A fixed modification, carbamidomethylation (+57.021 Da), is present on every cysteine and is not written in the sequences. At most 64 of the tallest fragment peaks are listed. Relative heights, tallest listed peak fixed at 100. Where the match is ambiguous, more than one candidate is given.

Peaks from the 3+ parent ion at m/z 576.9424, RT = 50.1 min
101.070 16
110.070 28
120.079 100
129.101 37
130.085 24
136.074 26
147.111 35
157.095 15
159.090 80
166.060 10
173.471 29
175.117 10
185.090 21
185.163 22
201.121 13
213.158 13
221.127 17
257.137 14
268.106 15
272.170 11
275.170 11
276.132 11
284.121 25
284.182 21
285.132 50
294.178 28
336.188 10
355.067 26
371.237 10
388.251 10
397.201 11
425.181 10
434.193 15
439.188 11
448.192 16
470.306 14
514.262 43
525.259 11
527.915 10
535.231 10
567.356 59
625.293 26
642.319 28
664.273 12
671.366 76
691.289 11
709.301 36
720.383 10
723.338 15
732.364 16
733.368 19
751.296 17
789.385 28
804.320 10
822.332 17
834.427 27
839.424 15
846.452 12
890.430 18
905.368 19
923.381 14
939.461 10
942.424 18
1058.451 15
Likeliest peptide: FHTADHWYPADLQK, probability 99%
Modified residues: none
Chemical formula: C81H109N21O22
Theoretical neutral mass: 1727.8056 Da
Precursor error: -0.1 ppm
Bond coverage: 8 of 13
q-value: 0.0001
From protein: Glutathione S-transferase theta-1 (H4Q32_019569, A0ABQ8LLD9)
Measured neutral mass: 1727.805 Da
Peaks accounted for: imm. F = 120.079; imm. W = 159.090; y6 = 671.366; b2 = 285.132; y1-18 = 129.101; b6 = 709.301; y1 = 147.111; imm. H = 110.070; y7 = 834.427; imm. Y = 136.074; int(PAD) = 284.121; y1-17 = 130.085; imm. Q = 101.070; b7^2 = 448.192; a2 = 257.137; b6-18 = 691.289; b7-18^2 = 439.188; y2 = 275.170; int(PADL) = 397.201; int(PADLQ) = 525.259; y3 = 388.251; y6^2 = 336.188; y13^3 = 527.915

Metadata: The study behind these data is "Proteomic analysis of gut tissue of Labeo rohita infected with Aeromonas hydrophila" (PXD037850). This one is from Labeo rohita. Experimental condition: material: intestine tissue; treatment: vehicle (PBS injection); time: 48 hours post infection. Protease: trypsin. Instrument = Orbitrap Fusion; fragmentation = HCD.